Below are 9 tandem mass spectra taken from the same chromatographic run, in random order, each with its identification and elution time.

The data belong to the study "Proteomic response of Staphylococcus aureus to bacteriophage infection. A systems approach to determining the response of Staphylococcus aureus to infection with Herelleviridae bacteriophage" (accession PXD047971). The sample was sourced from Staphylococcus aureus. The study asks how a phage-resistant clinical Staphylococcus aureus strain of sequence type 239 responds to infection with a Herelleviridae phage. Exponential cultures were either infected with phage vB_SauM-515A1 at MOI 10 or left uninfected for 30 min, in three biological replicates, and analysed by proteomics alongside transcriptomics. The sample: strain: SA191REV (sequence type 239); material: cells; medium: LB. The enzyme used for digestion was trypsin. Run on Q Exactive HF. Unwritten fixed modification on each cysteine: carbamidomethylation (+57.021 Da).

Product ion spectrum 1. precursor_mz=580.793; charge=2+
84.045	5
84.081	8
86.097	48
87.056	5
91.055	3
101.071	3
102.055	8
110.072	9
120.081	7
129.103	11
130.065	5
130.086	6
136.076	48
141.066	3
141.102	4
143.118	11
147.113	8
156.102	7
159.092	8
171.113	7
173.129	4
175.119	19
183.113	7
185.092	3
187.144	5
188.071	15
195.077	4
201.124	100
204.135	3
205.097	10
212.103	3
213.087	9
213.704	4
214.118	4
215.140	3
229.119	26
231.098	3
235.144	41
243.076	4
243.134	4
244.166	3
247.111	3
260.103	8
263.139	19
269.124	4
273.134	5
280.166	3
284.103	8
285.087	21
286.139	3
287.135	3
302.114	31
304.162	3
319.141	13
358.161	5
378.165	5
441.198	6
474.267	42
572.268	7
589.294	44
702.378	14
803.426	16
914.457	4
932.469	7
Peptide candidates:
- DLETIN[Deamidated]GLER	high
Labelled peaks: 175.119 (y1) | 304.162 (y2) | 474.267 (y4) | 589.294 (y5) | 702.378 (y6) | 803.426 (y7) | 932.469 (y8) | 229.119 (b2) | 358.161 (b3) | 287.135 (y2-NH3) | 572.268 (y5-NH3) | 914.457 (y8-H2O) | 441.198 (b4-H2O) | 201.124 (a2) | 143.118 (internal GL-CO) | 171.113 (internal GL) | 187.144 (internal TI-CO) | 213.087 (internal ET-H2O) | 215.140 (internal TI) | 231.098 (internal ET) | 243.134 (internal LE) | 286.139 (internal IN[Deamidated]G) | 84.045 (E-H2O immonium) | 86.097 (L/I immonium) | 102.055 (E immonium)
Recorded at 65.0 min

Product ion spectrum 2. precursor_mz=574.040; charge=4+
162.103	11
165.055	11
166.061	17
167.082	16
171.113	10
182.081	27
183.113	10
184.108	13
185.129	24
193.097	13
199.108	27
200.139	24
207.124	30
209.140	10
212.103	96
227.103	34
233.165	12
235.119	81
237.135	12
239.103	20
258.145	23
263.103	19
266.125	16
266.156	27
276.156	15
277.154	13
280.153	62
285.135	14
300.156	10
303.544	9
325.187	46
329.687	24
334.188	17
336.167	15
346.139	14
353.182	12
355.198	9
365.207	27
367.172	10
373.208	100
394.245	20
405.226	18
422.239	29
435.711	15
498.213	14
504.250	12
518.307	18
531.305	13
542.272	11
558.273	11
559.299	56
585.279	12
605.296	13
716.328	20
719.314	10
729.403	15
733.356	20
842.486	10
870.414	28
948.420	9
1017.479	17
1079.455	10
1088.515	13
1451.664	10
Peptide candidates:
- PNIPHVAIFDTAFHQTMPEK	high
Labelled peaks: 276.156 (y2) | 373.208 (y3) | 504.250 (y4) | 605.296 (y5) | 733.356 (y6) | 870.414 (y7) | 435.711 (y7^2) | 1017.479 (y8) | 1088.515 (y9) | 1451.664 (y12) | 212.103 (b2) | 325.187 (b3) | 422.239 (b4) | 559.299 (b5) | 280.153 (b5^2) | 329.687 (b6^2) | 729.403 (b7) | 365.207 (b7^2) | 842.486 (b8) | 258.145 (y2-H2O) | 355.198 (y3-H2O) | 716.328 (y6-NH3) | 542.272 (b5-NH3) | 184.108 (a2) | 394.245 (a4) | 531.305 (a5) | 171.113 (internal VA) | 185.129 (internal AI) | 199.108 (internal PE-CO) | 207.124 (internal PH-CO) | 209.140 (internal HV-CO) | 227.103 (internal PE) | 235.119 (internal PH) | 237.135 (internal HV) | 263.103 (internal FD) | 266.125 (internal HQ) | 285.135 (internal FH) | 334.188 (internal PHV) | 367.172 (internal HQT) | 405.226 (internal PHVA) | 498.213 (internal HQTM) | 518.307 (internal PHVAI)
Recorded at 98.1 min

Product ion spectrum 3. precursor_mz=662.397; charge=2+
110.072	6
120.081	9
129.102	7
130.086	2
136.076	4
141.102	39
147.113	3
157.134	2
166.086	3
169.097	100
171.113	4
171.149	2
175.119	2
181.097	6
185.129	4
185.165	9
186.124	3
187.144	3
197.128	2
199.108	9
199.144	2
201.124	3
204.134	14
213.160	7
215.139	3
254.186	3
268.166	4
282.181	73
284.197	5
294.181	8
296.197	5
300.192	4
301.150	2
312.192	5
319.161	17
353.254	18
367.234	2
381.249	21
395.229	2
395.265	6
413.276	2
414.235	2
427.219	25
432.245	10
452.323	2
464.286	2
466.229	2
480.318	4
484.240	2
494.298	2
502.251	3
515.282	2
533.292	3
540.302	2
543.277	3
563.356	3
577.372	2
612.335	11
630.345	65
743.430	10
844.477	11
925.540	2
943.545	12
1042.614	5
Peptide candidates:
- PALVVTLPTIDGK	high
Labelled peaks: 147.113 (y1) | 204.134 (y2) | 319.161 (y3) | 432.245 (y4) | 533.292 (y5) | 630.345 (y6) | 743.430 (y7) | 844.477 (y8) | 943.545 (y9) | 1042.614 (y10) | 169.097 (b2) | 282.181 (b3) | 381.249 (b4) | 480.318 (b5) | 129.102 (y1-H2O) | 130.086 (y1-NH3) | 186.124 (y2-H2O) | 301.150 (y3-H2O) | 414.235 (y4-H2O) | 515.282 (y5-H2O) | 612.335 (y6-H2O) | 925.540 (y9-H2O) | 563.356 (b6-H2O) | 141.102 (a2) | 254.186 (a3) | 353.254 (a4) | 452.323 (a5) | 157.134 (internal AL-CO) | 171.113 (internal PT-CO) | 171.149 (internal VV-CO) | 181.097 (internal PT-H2O) | 185.129 (internal AL) | 185.165 (internal LV-CO) | 187.144 (internal TL-CO) | 197.128 (internal TL-H2O) | 199.108 (internal PT) | 199.144 (internal VV) | 201.124 (internal VT) | 213.160 (internal LV) | 215.139 (internal TL) | 284.197 (internal ALV) | 294.181 (internal TLP-H2O) | 300.192 (internal VVT) | 312.192 (internal TLP) | 413.276 (internal LVVT) | 427.219 (internal PTID) | 484.240 (internal PTIDG)
Recorded at 91.8 min

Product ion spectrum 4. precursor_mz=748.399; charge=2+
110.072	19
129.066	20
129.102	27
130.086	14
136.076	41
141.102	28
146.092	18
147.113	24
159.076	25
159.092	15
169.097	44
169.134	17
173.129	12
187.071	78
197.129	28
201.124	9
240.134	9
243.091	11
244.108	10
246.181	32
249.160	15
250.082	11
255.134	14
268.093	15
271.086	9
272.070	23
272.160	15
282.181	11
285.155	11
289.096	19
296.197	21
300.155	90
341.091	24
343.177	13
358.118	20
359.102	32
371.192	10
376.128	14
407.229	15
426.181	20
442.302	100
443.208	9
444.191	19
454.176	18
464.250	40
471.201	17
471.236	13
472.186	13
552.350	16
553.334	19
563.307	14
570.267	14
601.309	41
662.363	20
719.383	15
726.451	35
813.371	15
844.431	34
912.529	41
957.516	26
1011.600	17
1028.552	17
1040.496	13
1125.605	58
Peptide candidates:
- DALAPALGSVHGPYK	high
Labelled peaks: 147.113 (y1) | 407.229 (y3) | 464.250 (y4) | 601.309 (y5) | 844.431 (y8) | 957.516 (y9) | 1028.552 (y10) | 1125.605 (y11) | 563.307 (y11^2) | 187.071 (b2) | 300.155 (b3) | 371.192 (b4) | 129.102 (y1-H2O) | 130.086 (y1-NH3) | 159.076 (a2) | 272.160 (a3) | 240.134 (internal APA) | 282.181 (internal LAP) | 110.072 (H immonium) | 136.076 (Y immonium)
Recorded at 81.6 min

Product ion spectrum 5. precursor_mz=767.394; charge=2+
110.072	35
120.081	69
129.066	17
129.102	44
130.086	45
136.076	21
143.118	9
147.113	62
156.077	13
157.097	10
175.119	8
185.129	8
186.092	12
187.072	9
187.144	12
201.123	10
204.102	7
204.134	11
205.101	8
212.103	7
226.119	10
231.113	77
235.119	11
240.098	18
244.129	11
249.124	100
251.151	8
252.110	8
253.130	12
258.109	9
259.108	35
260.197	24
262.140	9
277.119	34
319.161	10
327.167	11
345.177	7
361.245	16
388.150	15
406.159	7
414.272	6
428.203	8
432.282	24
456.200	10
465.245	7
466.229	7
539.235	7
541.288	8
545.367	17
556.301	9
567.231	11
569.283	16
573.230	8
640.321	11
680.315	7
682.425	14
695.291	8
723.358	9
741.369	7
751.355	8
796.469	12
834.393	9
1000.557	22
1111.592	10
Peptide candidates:
- EFEQGFNHLATLK	fairly high
Labelled peaks: 147.113 (y1) | 260.197 (y2) | 361.245 (y3) | 432.282 (y4) | 545.367 (y5) | 682.425 (y6) | 796.469 (y7) | 1000.557 (y9) | 277.119 (b2) | 406.159 (b3) | 129.102 (y1-H2O) | 130.086 (y1-NH3) | 414.272 (y4-H2O) | 1111.592 (y10-NH3) | 556.301 (y10-NH3^2) | 259.108 (b2-H2O) | 388.150 (b3-H2O) | 573.230 (b5-H2O) | 249.124 (a2) | 185.129 (internal LA) | 240.098 (internal EQ-H2O) | 251.151 (internal HL) | 252.110 (internal NH) | 258.109 (internal EQ) | 456.200 (internal GFNH) | 110.072 (H immonium) | 120.081 (F immonium)
Recorded at 87.4 min

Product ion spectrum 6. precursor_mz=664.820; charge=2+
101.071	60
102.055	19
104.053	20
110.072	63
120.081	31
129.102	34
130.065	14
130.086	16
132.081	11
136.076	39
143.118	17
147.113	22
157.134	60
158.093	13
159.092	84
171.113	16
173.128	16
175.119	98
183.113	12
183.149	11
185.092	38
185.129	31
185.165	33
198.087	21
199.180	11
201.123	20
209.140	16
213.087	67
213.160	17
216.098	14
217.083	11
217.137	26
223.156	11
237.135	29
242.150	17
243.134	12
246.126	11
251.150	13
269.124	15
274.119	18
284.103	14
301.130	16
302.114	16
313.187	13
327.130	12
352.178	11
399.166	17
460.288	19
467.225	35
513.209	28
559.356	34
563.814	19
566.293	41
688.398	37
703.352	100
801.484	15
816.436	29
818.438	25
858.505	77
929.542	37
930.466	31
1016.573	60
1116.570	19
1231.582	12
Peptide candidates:
- PDWNIHVYER	high
Labelled peaks: 175.119 (y1) | 467.225 (y3) | 566.293 (y4) | 703.352 (y5) | 352.178 (y5^2) | 816.436 (y6) | 1231.582 (y9) | 213.087 (b2) | 399.166 (b3) | 513.209 (b4) | 158.093 (y1-NH3) | 185.092 (a2) | 209.140 (internal HV-CO) | 223.156 (internal IH-CO) | 237.135 (internal HV) | 251.150 (internal IH) | 274.119 (internal DW-CO) | 301.130 (internal WN) | 302.114 (internal DW) | 102.055 (E immonium) | 110.072 (H immonium) | 136.076 (Y immonium) | 159.092 (W immonium)
Recorded at 76.1 min

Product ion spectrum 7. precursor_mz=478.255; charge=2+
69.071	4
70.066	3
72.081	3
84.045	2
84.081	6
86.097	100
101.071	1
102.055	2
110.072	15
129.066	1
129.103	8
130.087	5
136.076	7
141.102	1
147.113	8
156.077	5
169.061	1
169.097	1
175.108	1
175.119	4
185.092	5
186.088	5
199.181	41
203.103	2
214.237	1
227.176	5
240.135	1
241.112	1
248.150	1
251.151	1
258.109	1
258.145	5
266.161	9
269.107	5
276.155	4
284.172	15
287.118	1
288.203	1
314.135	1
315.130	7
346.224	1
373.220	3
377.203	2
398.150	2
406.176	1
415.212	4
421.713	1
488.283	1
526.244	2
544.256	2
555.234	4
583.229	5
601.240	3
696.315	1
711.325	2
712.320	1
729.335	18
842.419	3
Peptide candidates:
- IIGQEMHK	high
Labelled peaks: 147.113 (y1) | 284.172 (y2) | 415.212 (y3) | 544.256 (y4) | 729.335 (y6) | 842.419 (y7) | 421.713 (y7^2) | 227.176 (b2) | 129.103 (y1-H2O) | 130.087 (y1-NH3) | 266.161 (y2-H2O) | 526.244 (y4-H2O) | 711.325 (y6-H2O) | 199.181 (a2) | 186.088 (internal GQ) | 241.112 (internal MH-CO) | 258.109 (internal QE) | 269.107 (internal MH) | 315.130 (internal GQE) | 398.150 (internal EMH) | 84.045 (E-H2O immonium) | 84.081 (K-NH3 immonium) | 86.097 (L/I immonium) | 101.071 (Q immonium) | 102.055 (E immonium) | 110.072 (H immonium)
Recorded at 37.1 min

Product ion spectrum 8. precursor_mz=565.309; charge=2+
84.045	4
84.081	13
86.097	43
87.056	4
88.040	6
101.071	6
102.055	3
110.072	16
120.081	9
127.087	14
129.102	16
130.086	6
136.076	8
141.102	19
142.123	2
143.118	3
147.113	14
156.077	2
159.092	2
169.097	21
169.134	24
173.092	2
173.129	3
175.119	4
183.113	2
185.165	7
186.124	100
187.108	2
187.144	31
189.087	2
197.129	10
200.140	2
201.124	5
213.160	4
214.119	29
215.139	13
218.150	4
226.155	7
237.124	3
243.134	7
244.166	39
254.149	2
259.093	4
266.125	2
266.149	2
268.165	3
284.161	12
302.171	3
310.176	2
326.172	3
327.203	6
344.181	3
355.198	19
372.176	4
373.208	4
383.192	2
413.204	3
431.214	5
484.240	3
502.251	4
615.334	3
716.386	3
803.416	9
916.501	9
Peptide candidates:
- NVLSTLEQ[Deamidated]PK	high
Labelled peaks: 147.113 (y1) | 244.166 (y2) | 373.208 (y3) | 502.251 (y4) | 615.334 (y5) | 716.386 (y6) | 803.416 (y7) | 916.501 (y8) | 214.119 (b2) | 327.203 (b3) | 129.102 (y1-H2O) | 130.086 (y1-NH3) | 226.155 (y2-H2O) | 355.198 (y3-H2O) | 484.240 (y4-H2O) | 310.176 (b3-NH3) | 87.056 (a1) | 186.124 (a2) | 173.129 (internal LS-CO) | 183.113 (internal LS-H2O) | 185.165 (internal VL-CO) | 187.144 (internal TL-CO) | 189.087 (internal ST) | 197.129 (internal TL-H2O) | 201.124 (internal LS) | 213.160 (internal VL) | 215.139 (internal TL) | 243.134 (internal LE) | 259.093 (internal EQ[Deamidated]) | 284.161 (internal LST-H2O) | 302.171 (internal LST) | 326.172 (internal TLE-H2O) | 344.181 (internal TLE) | 372.176 (internal LEQ[Deamidated]) | 431.214 (internal STLE) | 84.045 (E-H2O immonium) | 84.081 (K-NH3 immonium) | 86.097 (L/I immonium) | 102.055 (E immonium)
Recorded at 67.2 min

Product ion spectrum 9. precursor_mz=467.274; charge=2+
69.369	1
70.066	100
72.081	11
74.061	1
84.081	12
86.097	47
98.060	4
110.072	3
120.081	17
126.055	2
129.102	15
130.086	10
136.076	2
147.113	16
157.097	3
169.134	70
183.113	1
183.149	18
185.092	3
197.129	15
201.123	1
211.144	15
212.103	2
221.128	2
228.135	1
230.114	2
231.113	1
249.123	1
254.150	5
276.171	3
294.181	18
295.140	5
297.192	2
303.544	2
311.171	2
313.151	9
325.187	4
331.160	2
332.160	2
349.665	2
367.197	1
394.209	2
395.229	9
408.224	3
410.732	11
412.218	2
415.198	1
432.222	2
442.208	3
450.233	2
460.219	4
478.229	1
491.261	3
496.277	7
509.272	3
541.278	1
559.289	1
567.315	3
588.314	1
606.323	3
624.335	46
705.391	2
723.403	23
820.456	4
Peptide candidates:
- LPVGATTFK	high
Labelled peaks: 147.113 (y1) | 294.181 (y2) | 395.229 (y3) | 496.277 (y4) | 567.315 (y5) | 624.335 (y6) | 723.403 (y7) | 820.456 (y8) | 410.732 (y8^2) | 211.144 (b2) | 129.102 (y1-H2O) | 130.086 (y1-NH3) | 276.171 (y2-H2O) | 606.323 (y6-H2O) | 705.391 (y7-H2O) | 183.149 (a2) | 157.097 (internal VG) | 169.134 (internal PV-CO) | 197.129 (internal PV) | 212.103 (internal GAT-H2O) | 221.128 (internal TF-CO) | 228.135 (internal VGA) | 230.114 (internal GAT) | 231.113 (internal TF-H2O) | 249.123 (internal TF) | 254.150 (internal PVG) | 325.187 (internal PVGA) | 331.160 (internal GATT) | 70.066 (P immonium) | 72.081 (V immonium) | 74.061 (T immonium) | 84.081 (K-NH3 immonium) | 86.097 (L/I immonium) | 120.081 (F immonium)
Recorded at 84.7 min